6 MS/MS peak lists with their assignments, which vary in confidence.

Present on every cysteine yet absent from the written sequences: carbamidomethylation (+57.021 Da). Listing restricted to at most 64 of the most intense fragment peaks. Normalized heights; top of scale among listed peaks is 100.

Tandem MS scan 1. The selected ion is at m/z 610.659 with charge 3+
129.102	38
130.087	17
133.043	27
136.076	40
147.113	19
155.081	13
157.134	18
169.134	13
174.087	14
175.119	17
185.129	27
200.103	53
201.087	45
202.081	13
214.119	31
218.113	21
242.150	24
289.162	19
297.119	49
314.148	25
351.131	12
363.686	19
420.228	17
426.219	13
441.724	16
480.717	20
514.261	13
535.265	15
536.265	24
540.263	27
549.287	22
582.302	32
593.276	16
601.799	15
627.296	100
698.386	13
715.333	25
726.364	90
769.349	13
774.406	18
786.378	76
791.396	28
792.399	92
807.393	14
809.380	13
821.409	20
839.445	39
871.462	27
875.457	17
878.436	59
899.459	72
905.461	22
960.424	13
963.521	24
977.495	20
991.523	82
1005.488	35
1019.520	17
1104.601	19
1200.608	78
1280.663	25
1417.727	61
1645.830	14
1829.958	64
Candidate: LAVEHGVDGIIVSNHGGR (90%); or LAVDHGVDAIIVSNHGGR (5%)
Elemental formula: C78H128N26O25
Calculated mass: 1828.9544 Da
Stretches of unproven order: L1-A2, V3-E4, G6-D8
Fragment matches (first sequence): 157.134 a2+ | 175.119 y1+ | 185.129 b2+ | 289.162 y3+ | 314.148 y6++ | 363.686 y7++ | 420.228 y8++ | 426.219 y4+ | 540.263 y5+ | 549.287 y16+++ | 627.296 y6+ | 726.364 y7+ | 791.396 b16-NH3++ | 821.409 b8+ | 839.445 y8+ | 878.436 b9+ | 963.521 a10+ | 991.523 b10+ | 1104.601 b11+ | 1280.663 y13+ | 1417.727 y14+ | 1645.830 y16+ | 1829.958 precursor+

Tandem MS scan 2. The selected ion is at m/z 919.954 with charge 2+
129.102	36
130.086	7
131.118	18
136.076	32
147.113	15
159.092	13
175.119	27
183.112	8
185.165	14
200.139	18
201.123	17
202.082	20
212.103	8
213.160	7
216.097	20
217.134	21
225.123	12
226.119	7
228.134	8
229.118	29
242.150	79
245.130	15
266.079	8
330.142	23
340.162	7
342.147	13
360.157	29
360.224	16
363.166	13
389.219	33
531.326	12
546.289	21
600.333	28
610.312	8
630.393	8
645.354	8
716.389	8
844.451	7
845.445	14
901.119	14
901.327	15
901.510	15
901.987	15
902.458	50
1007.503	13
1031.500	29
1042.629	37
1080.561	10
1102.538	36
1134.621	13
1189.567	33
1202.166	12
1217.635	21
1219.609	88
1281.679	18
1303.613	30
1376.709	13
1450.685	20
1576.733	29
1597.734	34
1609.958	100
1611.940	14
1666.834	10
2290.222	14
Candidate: EVMLFPDYPFPENLK (90%)
Elemental formula: C88H127N17O24S
Calculated mass: 1837.8961 Da
From protein: Flavin-containing monooxygenase (NEMVEDRAFT_v1g235461, A7SGU0)
Stretches of unproven order: E1-V2, L4-F5, P6-D7, P9-F10, P11-L14
Fragment matches: 129.102 y1-H2O+ | 130.086 y1-NH3+ | 136.076 imm(Y) | 147.113 y1+ | 201.123 a2+ | 229.118 b2+ | 342.147 b3-H2O+ | 360.157 b3+ | 600.333 y5+ | 610.312 y10++ | 844.451 y7+ | 1007.503 y8+ | 1219.609 y10+

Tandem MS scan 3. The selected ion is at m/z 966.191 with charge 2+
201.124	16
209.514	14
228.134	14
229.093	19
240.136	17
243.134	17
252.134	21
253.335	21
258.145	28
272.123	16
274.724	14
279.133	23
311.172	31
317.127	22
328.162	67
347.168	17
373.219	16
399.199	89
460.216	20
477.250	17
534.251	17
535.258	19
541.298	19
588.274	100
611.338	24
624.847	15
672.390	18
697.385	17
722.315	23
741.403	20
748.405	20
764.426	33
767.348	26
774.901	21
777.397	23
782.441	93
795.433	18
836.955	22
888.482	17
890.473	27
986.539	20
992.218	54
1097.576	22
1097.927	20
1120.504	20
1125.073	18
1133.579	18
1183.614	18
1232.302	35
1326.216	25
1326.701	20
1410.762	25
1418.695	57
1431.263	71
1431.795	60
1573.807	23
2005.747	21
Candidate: no confident match

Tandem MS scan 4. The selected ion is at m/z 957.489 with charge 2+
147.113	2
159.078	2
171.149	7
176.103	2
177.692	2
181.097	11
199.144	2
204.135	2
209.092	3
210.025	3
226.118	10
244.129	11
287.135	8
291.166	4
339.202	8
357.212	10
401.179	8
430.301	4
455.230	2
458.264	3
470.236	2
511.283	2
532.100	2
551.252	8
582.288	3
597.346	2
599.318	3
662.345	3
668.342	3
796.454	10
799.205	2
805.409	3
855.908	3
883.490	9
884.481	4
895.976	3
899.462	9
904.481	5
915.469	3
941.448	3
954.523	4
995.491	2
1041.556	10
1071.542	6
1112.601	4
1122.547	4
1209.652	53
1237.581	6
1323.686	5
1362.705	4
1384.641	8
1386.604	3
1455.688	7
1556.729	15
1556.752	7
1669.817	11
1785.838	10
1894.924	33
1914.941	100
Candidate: unassigned

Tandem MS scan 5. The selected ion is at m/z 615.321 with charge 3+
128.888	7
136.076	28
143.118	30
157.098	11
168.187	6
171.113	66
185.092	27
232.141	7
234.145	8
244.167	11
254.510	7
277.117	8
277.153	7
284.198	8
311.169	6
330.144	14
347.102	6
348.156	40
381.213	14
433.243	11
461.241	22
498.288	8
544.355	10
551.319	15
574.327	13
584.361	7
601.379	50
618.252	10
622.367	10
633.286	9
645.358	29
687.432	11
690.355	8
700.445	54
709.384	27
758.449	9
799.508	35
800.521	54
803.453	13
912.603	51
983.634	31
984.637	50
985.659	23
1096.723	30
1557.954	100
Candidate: LDFQELLFESAGIFSK (90%)
Elemental formula: C87H130N18O26
Calculated mass: 1842.9404 Da
From protein: Rho GTPase-activating protein 5 (NEMVEDRAFT_v1g240750, A7RUA5)
Stretches of unproven order: L1-E5, L6-E9, S10-A11, G12-I13, S15-K16
Fragment matches: 234.145 y2+ | 381.213 y3+ | 551.319 y5+ | 633.286 b5+ | 709.384 y7+

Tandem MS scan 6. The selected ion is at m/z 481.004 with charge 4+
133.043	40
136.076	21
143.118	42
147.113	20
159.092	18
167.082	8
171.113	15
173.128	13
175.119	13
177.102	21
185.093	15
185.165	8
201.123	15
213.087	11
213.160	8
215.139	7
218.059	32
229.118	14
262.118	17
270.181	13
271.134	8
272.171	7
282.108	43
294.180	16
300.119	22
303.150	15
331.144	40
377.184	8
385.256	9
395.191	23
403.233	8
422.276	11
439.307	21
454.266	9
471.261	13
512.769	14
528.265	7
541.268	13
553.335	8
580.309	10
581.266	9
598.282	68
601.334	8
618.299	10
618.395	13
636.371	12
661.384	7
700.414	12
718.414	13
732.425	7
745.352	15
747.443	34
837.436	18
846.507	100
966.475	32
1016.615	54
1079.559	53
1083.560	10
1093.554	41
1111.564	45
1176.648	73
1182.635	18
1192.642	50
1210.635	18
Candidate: no confident match

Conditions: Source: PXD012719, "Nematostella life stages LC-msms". The material is from Nematostella vectensis. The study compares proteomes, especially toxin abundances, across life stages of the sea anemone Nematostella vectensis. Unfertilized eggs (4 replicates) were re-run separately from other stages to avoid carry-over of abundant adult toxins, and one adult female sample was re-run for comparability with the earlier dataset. The sample was digested using trypsin. Instrument | Q Exactive. The peak lists were processed by MaxQuant, which moves fragments of known charge to their 1+ m/z.